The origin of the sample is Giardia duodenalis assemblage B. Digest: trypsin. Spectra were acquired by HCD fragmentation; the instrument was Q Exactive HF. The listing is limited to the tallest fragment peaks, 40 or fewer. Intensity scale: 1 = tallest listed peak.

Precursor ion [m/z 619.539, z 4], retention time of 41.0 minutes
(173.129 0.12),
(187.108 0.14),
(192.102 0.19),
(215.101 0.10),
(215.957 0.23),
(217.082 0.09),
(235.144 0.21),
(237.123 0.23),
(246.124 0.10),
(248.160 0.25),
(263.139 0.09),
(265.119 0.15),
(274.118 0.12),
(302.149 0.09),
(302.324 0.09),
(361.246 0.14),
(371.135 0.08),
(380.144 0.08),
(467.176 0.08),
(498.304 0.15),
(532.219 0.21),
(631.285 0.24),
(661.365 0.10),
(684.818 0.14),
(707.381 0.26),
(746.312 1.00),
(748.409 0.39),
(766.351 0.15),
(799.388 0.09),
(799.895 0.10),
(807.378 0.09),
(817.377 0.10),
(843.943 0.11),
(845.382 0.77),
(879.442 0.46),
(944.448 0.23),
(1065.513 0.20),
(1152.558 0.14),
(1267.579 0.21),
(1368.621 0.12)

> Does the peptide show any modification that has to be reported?
Yes. Mods: carbamidomethylation on C3.

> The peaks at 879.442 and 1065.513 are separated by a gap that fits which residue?
That is a gap of 186.071, so it matches tryptophan (W) (residue mass 186.079).

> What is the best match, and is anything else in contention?
1) KGC(+57.02)EGVDVVYTDSWMSYHITK (almost certain, 99%)

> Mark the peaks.
y(2) = 248.160 | y(3) = 361.246 | y(4) = 498.304 | y(5) = 661.365 | y(6) = 748.409 | y(7) = 879.442 | y(8) = 1065.513 | y(9) = 1152.558 | y(10) = 1267.579 | y(11) = 1368.621 | y(11)++ = 684.818 | y(12)++ = 766.351 | b(5) = 532.219 | b(6) = 631.285 | b(7) = 746.312 | b(8) = 845.382 | b(9) = 944.448 | y(13)-NH3++ = 807.378 | internal VD-CO = 187.108 | internal VD = 215.101 | internal TD = 217.082 | internal VY-CO = 235.144 | internal YT-CO = 237.123 | internal SW-CO = 246.124 | internal VY = 263.139 | internal YT = 265.119 | internal SW = 274.118 | internal YTD = 380.144 | internal YTDS = 467.176

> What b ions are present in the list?
b5, b6, b7, b8 and b9.

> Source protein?
ornithine carbamoyltransferase (QR46_4600, A0A132NMX2), residues 247 to 267.

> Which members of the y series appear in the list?
y2, y3, y4, y5, y6, y7, y8, y9, y10, y11 and y12.